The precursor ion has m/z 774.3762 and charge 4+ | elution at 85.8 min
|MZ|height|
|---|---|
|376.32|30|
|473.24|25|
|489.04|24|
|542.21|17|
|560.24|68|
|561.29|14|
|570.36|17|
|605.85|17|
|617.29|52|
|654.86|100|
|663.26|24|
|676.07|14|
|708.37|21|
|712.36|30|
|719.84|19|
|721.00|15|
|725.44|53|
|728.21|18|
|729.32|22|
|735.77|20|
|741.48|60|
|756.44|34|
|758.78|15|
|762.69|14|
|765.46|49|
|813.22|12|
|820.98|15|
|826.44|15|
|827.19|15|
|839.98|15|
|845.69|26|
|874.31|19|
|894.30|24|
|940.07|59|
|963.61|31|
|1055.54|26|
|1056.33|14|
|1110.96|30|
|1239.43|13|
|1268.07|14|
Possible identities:
#1 (tmt)-QALLDS(ph)EGNADIDQVDNLQEGPSK(tmt) (prob. 90%)
Theoretical neutral mass: 3093.4909 Da | Bonds covered: 8 of 23 | Stretches of unproven order: Q1-A10, I12-D13, Q14-V15, D16-L18, Q19-E20, P22-S23
Fragment matches: 376.32 -> y1, 542.21 -> b3 or y3-H2O, 560.24 -> y3, 561.29 -> y3+i, 617.29 -> y4, 654.86 -> b10^2, 712.36 -> b11^2, 719.84 -> b12-H3PO4^2, 729.32 -> y5-NH3, 826.44 -> b13^2, 874.31 -> y6, 894.30 -> y14^2, 940.07 -> b15^2, 1110.96 -> b18^2, 1239.43 -> b20^2

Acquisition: Source species: Homo sapiens. Experimental condition: strain: HEK293T; material: cells; extract: phosphopeptide enrichment (Fe-NTA); fraction: 4. The digest was prepared with trypsin. MS/MS on Orbitrap Fusion Lumos, fragmentation by CID. Fragments were measured at unit resolution, so match them within 0.5 m/z.